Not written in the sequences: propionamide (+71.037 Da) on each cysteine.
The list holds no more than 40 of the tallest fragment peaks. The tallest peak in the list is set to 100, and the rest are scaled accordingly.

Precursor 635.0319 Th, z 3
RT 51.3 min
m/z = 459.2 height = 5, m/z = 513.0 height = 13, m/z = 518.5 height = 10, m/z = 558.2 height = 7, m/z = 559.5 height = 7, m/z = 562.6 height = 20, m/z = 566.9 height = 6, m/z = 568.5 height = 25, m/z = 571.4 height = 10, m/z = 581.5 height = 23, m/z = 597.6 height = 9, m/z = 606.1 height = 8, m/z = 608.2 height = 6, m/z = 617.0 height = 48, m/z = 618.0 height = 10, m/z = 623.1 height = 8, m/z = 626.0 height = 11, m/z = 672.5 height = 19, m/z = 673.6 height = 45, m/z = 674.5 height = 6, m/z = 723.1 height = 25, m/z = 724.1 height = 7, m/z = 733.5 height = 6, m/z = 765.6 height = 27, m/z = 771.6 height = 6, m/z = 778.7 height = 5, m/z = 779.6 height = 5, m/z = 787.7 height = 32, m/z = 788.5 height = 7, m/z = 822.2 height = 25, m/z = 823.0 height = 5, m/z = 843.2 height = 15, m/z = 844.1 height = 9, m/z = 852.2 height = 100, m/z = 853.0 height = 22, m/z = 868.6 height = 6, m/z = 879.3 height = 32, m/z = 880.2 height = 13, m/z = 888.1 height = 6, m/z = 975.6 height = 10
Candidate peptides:
1) SIEEVLAHRPNLVAINK - 0.99
PTMs: none; Backbone bonds with an ion: 11 of 16; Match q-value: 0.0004; Residues the ladder does not order: S1-I2, N11-A14, N16-K17
Peaks accounted for: 771.6 is y(7), 868.6 is y(8), 513.0 is y(9)^2, 581.5 is y(10)^2, 617.0 is y(11)^2, 673.6 is y(12)^2, 723.1 is y(13)^2, 787.7 is y(14)^2, 852.2 is y(15)^2, 568.5 is y(15)^3, 459.2 is b(4), 558.2 is b(5), 518.5 is b(9)^2, 566.9 is b(10)^2, 765.6 is b(14)^2, 822.2 is b(15)^2, 879.3 is b(16)^2 or b(8)

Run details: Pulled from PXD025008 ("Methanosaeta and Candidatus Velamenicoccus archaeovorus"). The sample: run type: fraction series; organism: Methanosaeta and Candidatus Velamenicoccus archaeovorus (enrichment culture); material: cells; medium: methanogenic medium with limonene as carbon source; fraction: gel slice 10. Protein cleavage by trypsin. Fragmentation was carried out by CID, with LTQ Orbitrap Velos as the instrument. Expect fragment mass errors of up to 0.5 m/z.